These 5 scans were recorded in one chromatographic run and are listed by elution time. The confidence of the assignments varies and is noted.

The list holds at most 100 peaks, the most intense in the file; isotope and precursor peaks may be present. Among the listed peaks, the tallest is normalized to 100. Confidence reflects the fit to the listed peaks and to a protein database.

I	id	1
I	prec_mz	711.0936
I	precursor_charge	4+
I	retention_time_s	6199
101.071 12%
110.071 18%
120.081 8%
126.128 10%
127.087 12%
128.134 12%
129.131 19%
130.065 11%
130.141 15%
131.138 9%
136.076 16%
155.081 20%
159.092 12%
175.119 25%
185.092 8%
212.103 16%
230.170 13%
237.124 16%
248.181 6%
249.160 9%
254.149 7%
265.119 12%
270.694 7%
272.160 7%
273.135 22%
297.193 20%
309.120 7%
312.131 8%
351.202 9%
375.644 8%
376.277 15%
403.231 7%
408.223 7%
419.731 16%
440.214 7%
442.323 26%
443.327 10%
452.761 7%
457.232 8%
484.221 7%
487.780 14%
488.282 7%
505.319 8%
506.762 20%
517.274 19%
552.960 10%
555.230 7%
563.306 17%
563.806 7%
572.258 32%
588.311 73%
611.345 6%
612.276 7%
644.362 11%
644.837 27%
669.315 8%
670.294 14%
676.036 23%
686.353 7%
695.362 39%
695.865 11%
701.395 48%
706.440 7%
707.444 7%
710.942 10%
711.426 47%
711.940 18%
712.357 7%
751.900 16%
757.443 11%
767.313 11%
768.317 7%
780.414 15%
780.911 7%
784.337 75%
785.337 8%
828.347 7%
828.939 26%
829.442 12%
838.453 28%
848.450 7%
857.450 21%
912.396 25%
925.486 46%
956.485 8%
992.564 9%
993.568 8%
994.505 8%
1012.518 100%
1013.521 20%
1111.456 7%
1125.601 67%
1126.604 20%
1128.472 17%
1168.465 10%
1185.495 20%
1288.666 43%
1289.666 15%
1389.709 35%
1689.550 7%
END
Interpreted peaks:
175.119,y1
403.231,y3
517.274,y4
588.311,y5
701.395,y6
351.202,y6++
838.453,y7
419.731,y7++
925.486,y8
1012.518,y9
506.762,y9++
1125.601,y10
563.306,y10++
1288.666,y11
644.837,y11++
1389.709,y12
695.362,y12++
751.900,y13++
780.414,y14++
828.939,y15++
552.960,y15+++
857.450,y16++
457.232,b3
572.258,b4
669.315,b5
784.337,b6
912.396,b7
1128.472,b9
1185.495,b10
670.294,b12++
994.505,y9-H2O
686.353,y12-H2O++
848.450,y16-H2O++
956.485,y18-H2O++
555.230,b4-NH3
767.313,b6-NH3
1168.465,b10-NH3
273.135,a2
127.087,int GP-CO
155.081,int GP
212.103,int GPG
237.124,int TY-CO
254.149,int GLT-H2O
265.119,int TY
272.160,int GLT
312.131,int SSH
101.071,imm(Q)
110.071,imm(H)
136.076,imm(Y)
159.092,imm(W)
126.128,reporter
128.134,reporter
129.131,reporter
130.141,reporter
131.138,reporter
563.806,y10++ isotope
695.865,y12++ isotope
768.317,b6-NH3 isotope
780.911,y14++ isotope
785.337,b6 isotope
829.442,y15++ isotope
1013.521,y9 isotope
1126.604,y10 isotope
1289.666,y11 isotope
Proposed peptide: NWRDPDQTDGPGLTYLSSHIANVER (99%)
Share of listed intensity explained: 77%

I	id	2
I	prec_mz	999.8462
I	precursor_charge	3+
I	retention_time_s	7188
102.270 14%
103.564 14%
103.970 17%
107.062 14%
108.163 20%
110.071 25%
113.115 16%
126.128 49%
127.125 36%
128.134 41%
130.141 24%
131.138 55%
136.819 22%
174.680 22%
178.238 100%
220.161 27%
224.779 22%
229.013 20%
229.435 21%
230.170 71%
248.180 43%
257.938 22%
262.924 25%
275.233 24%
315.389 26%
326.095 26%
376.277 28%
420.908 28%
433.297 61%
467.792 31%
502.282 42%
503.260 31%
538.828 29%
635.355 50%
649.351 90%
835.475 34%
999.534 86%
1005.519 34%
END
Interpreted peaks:
376.277,y1
433.297,y2
635.355,y4
835.475,y6
502.282,b3
649.351,b4
1005.519,b8
110.071,imm(H)
230.170,cleaved tag
126.128,reporter
127.125,reporter
128.134,reporter
130.141,reporter
131.138,reporter
Proposed peptide: (+229.16)-NSAFPTGTMVVASSGWTTHSISDGK(+229.16) via the M+1 peak (90%)
Share of listed intensity explained: 48%

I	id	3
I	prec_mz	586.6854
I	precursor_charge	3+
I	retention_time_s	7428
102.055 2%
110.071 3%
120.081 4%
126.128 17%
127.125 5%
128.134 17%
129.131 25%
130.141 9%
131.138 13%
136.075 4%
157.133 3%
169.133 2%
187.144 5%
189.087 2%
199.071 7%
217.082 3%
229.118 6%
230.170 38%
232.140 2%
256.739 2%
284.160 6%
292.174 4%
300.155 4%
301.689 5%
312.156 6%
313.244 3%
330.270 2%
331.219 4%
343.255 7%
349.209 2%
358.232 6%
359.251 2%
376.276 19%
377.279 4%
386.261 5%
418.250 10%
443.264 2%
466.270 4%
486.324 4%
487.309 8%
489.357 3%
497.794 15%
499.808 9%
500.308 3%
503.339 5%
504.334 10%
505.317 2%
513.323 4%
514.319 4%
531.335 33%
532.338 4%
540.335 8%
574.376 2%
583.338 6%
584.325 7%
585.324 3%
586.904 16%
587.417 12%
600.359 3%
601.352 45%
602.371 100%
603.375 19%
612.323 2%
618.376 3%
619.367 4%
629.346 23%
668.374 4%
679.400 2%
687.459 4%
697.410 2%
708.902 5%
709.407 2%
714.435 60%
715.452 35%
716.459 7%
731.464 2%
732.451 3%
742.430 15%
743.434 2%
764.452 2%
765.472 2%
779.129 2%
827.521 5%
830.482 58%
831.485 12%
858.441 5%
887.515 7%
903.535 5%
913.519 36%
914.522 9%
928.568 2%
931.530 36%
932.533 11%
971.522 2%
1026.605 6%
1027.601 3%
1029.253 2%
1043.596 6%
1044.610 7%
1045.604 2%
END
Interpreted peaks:
376.276,y1
504.334,y2
601.352,y3
714.435,y4
827.521,y5
928.568,y6
1043.596,y7
331.219,b1
418.250,b2
531.335,b3
602.371,b4
715.452,b5
830.482,b6
931.530,b7
1044.610,b8
359.251,y1-NH3
486.324,y2-H2O
487.309,y2-NH3
583.338,y3-H2O
584.325,y3-NH3
697.410,y4-NH3
349.209,y4-NH3++
513.323,b3-H2O
913.519,b7-H2O
1026.605,b8-H2O
503.339,a3
574.376,a4
687.459,a5
903.535,a7
189.087,int DT-CO
199.071,int DT-H2O
217.082,int DT
229.118,int ID
300.155,int AID
230.170,cleaved tag
126.128,reporter
127.125,reporter
128.134,reporter
129.131,reporter
130.141,reporter
131.138,reporter
377.279,y1 isotope
532.338,b3 isotope
585.324,y3-NH3 isotope
603.375,b4 isotope
716.459,b5 isotope
831.485,b6 isotope
914.522,b7-H2O isotope
932.533,b7 isotope
1027.601,b8-H2O isotope
Proposed peptide: (+229.16)-TSIAIDTIIN(-17.03)QK(+229.16) (75%)

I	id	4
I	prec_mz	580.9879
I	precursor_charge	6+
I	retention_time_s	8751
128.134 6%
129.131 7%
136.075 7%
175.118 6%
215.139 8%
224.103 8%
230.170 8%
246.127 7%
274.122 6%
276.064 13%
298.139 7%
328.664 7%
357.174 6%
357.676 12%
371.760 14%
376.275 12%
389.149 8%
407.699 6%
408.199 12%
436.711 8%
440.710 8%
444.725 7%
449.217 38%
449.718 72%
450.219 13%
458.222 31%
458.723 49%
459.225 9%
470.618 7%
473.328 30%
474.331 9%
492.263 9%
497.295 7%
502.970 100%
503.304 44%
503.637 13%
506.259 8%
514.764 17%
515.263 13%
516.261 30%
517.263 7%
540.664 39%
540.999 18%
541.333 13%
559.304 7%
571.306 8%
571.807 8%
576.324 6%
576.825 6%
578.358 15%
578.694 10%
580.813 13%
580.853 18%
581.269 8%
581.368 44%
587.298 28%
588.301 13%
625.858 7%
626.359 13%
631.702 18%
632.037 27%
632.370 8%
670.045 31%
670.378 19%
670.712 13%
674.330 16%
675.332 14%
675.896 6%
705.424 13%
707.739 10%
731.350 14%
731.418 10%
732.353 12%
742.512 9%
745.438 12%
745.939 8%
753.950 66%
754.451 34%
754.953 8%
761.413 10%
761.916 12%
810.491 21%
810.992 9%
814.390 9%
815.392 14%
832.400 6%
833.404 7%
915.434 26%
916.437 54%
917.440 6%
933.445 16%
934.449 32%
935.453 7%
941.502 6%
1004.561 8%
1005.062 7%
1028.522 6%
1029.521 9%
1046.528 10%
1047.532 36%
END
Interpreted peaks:
175.118,y1
742.512,y4
371.760,y4++
705.424,y10++
470.618,y10+++
753.950,y11++
502.970,y11+++
810.491,y12++
540.664,y12+++
578.358,y13+++
631.702,y14+++
1004.561,y15++
670.045,y15+++
707.739,y16+++
731.418,y17+++
516.261,b3
587.298,b4
674.330,b5
731.350,b6
832.400,b7
933.445,b8
1046.528,b9
745.438,y11-NH3++
814.390,b7-H2O
915.434,b8-H2O
1028.522,b9-H2O
559.304,a4
215.139,int TL
246.127,int C(+57.02)I-CO
274.122,int C(+57.02)I
276.064,int DC(+57.02)
389.149,int LDC(+57.02)
230.170,cleaved tag
128.134,reporter
129.131,reporter
503.304,y11+++ isotope
503.637,y11+++ 2nd isotope
517.263,b3 isotope
540.999,y12+++ isotope
541.333,y12+++ 2nd isotope
578.694,y13+++ isotope
588.301,b4 isotope
632.037,y14+++ isotope
632.370,y14+++ 2nd isotope
670.378,y15+++ isotope
670.712,y15+++ 2nd isotope
675.332,b5 isotope
732.353,b6 isotope
745.939,y11-NH3++ isotope
754.451,y11++ isotope
754.953,y11++ 2nd isotope
810.992,y12++ isotope
815.392,b7-H2O isotope
833.404,b7 isotope
916.437,b8-H2O isotope
917.440,b8-H2O 2nd isotope
934.449,b8 isotope
935.453,b8 2nd isotope
1005.062,y15++ isotope
1029.521,b9-H2O isotope
1047.532,b9 isotope
Proposed peptide: (+229.16)-DGNASGTTLLEALDC(+57.02)ILPPTRPTDK(+229.16)PLR via the M+1 peak (99%)
Share of listed intensity explained: 65%

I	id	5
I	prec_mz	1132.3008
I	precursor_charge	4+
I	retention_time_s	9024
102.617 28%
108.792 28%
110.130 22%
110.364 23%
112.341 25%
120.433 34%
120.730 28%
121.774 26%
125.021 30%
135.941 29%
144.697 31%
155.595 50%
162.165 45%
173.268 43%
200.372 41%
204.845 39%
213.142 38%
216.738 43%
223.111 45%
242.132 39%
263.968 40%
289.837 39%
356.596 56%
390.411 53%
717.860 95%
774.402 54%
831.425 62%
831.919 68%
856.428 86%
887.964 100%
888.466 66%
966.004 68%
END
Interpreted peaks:
856.428,y8
717.860,b11++
774.402,b12++
831.425,b13++
887.964,b14++
966.004,b16++
888.466,b14++ isotope
Proposed peptide: (+229.16)-ISESTAQTYSHLNIVGLVGSIDNDFC(+57.02)GTDMTIGTDSALHR via the M+1 peak (60%)

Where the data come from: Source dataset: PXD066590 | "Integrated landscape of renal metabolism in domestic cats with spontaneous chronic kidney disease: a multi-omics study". Species sampled: Felis catus. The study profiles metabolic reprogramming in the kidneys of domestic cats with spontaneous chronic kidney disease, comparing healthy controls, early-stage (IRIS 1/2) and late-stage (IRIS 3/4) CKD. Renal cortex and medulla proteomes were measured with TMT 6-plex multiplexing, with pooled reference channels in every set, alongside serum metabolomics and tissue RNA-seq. Conditions of this sample: material: kidney medulla. The protease used was trypsin. Source instrument: Orbitrap Fusion Lumos.